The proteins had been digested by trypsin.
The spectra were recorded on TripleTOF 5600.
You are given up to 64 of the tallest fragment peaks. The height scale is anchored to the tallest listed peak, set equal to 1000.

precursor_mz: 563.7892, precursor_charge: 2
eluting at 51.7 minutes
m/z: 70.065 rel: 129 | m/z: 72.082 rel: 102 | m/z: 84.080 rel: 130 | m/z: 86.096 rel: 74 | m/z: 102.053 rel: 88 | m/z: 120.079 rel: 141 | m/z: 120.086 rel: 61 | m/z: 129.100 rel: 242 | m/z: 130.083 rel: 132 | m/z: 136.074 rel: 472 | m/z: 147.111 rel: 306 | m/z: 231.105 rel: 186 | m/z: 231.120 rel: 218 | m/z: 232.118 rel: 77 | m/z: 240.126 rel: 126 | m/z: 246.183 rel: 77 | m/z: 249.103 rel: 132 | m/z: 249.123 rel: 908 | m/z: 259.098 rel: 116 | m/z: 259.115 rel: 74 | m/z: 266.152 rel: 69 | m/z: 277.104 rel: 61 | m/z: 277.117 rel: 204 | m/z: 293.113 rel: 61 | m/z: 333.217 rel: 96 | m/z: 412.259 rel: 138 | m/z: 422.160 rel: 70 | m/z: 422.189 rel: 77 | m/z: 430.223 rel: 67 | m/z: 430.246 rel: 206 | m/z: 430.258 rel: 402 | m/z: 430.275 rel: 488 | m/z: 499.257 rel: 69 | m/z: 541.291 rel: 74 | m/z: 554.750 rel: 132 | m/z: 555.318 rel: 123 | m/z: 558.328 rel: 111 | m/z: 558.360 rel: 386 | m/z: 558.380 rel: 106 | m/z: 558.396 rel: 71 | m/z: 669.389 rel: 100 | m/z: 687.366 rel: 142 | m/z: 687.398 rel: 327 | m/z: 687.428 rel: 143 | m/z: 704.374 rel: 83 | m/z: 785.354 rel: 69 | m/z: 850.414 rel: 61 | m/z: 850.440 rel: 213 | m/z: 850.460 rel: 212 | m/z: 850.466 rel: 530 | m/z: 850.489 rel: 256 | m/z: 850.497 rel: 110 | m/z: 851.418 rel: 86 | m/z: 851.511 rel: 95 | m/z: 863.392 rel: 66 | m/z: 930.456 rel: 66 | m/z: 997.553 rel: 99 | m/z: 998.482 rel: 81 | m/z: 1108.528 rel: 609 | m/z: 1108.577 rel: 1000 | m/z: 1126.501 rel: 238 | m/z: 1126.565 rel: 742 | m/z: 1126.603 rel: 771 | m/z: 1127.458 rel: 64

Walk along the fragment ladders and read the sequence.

From precursor m/z 563.7892 and charge 2+, the neutral mass comes to 1125.564 Da.

y ions read from the C-terminal end; the starting point is water plus a proton (19.018):
y1 147.111: +128.093 = K
y2 246.183: +99.072 = V
y3 333.217: +87.034 = S
y4 430.258: +97.041 = P
y5 558.360: +128.102 = K
y6 687.398: +129.038 = E
y7 850.466: +163.068 = Y
y8 997.553: +147.087 = F
Delta (MH+ - last y): 129.02 = E

The peptide assignment is EFYEKPSVK, for which the calculated mass is 1125.571 Da.

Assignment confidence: 99%
What each peak is: 249.123 (a2), 1126.565 (prec), 850.466 (y7), 136.074 (imm. Y), 430.258 (y4), 558.360 (y5), 687.398 (y6), 147.111 (y1), 129.100 (y1-H2O), 277.117 (b2), 120.079 (imm. F), 412.259 (y4-H2O), 130.083 (y1-NH3), 84.080 (imm. K-NH3), 70.065 (imm. P), 72.082 (imm. V), 669.389 (y6-H2O), 997.553 (y8), 333.217 (y3), 102.053 (a1), 246.183 (y2), 259.115 (b2-H2O), 422.160 (b3-H2O), 499.257 (y8++), 863.392 (b7-H2O)